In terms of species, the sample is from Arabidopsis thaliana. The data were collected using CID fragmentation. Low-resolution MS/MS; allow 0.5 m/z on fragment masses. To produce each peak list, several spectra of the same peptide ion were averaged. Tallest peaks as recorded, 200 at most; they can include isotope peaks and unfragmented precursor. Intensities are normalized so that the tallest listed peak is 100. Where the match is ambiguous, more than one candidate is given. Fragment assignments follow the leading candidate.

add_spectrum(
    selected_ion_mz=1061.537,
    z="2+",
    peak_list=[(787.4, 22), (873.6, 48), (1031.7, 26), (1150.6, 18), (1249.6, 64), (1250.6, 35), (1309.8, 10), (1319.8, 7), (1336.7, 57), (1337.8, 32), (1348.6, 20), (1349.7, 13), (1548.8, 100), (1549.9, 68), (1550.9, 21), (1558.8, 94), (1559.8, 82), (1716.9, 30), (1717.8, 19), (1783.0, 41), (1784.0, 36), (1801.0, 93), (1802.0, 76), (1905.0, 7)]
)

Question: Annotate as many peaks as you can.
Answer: y10 = 1249.6 | y11 = 1348.6 | y13 = 1558.8 | y15 = 1716.9 | b6 = 873.6 | b9 = 1150.6 | b10 = 1336.7 | b12 = 1548.8 | b14 = 1801.0 | b10-NH3 = 1319.8 | y10 isotope = 1250.6 | b10 isotope = 1337.8 | y11 isotope = 1349.7 | b12 isotope = 1549.9 | y13 isotope = 1559.8 | y15 isotope = 1717.8 | b14 isotope = 1802.0

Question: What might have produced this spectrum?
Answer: {"(+304.21)-TGTPLVYGGWPDHDFR": "99%"}

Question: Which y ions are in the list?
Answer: y10, y11, y13 and y15.

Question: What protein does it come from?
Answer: EP1-like glycoprotein 2 (At1g78830, Q9ZVA2), residues 213 to 228.

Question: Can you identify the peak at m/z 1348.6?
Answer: The ion observed at m/z 1348.6 is y11. It represents the last 11 residues (VYGGWPDHDFR), charge 1+.